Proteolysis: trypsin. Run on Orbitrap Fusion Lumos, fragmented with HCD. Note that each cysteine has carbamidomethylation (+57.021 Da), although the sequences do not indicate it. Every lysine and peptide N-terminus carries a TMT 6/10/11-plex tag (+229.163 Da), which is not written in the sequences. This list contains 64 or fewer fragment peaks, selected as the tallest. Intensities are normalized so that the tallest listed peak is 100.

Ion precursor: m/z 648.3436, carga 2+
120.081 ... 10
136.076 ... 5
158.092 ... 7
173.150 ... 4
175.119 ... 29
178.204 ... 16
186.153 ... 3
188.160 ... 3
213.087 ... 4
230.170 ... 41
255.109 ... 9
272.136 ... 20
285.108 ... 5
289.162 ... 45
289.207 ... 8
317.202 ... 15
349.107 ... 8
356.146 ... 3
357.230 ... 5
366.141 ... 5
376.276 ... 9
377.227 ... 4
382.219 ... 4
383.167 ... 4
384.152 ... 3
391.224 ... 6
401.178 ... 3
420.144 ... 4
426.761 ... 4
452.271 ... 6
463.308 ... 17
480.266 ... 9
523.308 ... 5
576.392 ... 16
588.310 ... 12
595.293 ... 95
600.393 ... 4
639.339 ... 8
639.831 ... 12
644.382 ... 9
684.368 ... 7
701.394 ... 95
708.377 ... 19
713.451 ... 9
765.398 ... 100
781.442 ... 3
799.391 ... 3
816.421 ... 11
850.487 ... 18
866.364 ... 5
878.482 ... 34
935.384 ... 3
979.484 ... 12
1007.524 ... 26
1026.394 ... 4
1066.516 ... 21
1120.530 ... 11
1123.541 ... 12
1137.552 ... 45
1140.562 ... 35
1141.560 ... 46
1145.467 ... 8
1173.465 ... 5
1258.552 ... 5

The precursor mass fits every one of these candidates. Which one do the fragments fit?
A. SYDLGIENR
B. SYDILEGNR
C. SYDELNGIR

Answer: A (SYDLGIENR). Tally of matched b and y ions: 13 for A, 11 for B and 7 for C.

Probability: 0.99
Identified fragments: 175.119 y1 | 289.162 y2 | 588.310 y5 | 701.394 y6 | 816.421 y7 | 979.484 y8 | 317.202 b1 | 480.266 b2 | 595.293 b3 | 708.377 b4 | 765.398 b5 | 878.482 b6 | 1007.524 b7 | 158.092 y1-NH3 | 272.136 y2-NH3 | 401.178 y3-NH3 | 684.368 y6-NH3 | 799.391 y7-NH3 | 289.207 a1 | 452.271 a2 | 850.487 a6 | 639.339 prec-H2O(2+) | 639.831 prec-NH3(2+) | 136.076 immonium Y | 230.170 whole tag